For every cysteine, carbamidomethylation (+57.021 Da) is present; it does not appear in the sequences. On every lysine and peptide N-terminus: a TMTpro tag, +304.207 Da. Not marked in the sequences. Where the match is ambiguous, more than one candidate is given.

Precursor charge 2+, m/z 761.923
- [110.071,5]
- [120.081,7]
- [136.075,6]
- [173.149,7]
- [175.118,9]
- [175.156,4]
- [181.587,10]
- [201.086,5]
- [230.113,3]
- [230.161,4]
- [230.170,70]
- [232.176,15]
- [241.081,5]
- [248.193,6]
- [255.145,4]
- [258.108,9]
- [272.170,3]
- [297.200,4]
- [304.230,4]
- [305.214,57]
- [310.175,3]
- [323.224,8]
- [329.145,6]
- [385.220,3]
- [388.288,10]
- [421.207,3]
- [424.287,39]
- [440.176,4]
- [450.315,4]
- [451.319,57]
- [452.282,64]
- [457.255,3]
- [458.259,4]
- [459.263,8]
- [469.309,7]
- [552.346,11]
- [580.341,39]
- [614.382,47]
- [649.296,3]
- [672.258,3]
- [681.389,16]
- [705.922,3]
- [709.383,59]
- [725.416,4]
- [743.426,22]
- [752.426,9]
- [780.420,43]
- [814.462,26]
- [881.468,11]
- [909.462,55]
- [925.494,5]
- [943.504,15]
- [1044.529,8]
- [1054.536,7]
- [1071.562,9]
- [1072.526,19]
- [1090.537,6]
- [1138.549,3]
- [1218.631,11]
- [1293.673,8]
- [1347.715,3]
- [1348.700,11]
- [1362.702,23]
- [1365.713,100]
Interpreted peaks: 451.32 is y1, 614.38 is y2, 743.43 is y3, 814.46 is y4, 943.50 is y5, 1071.56 is y6, 452.28 is b1, 580.34 is b2, 709.38 is b3, 780.42 is b4, 909.46 is b5, 1072.53 is b6, 725.42 is y3-H2O, 925.49 is y5-H2O, 424.29 is a1, 552.35 is a2, 681.39 is a3, 752.43 is a4, 881.47 is a5, 1044.53 is a6, 201.09 is EA internal, 230.11 is QE-CO internal, 258.11 is QE internal, 329.15 is QEA internal, 120.08 is immonium F, 136.08 is immonium Y, 305.21 is cleaved tag
Best hit: FQEAEYK - 99%
Modifications: only the fixed ones
Calculated mass: 1521.8324 Da
Matched intensity: 63%
Backbone bonds with an ion: 6 of 6
Organism: Mus musculus
Neutral mass: 1521.831 Da

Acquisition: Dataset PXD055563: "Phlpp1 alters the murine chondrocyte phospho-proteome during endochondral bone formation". This sample is of Mus musculus origin. Digestion protease: trypsin. Data acquired on Orbitrap Fusion Lumos.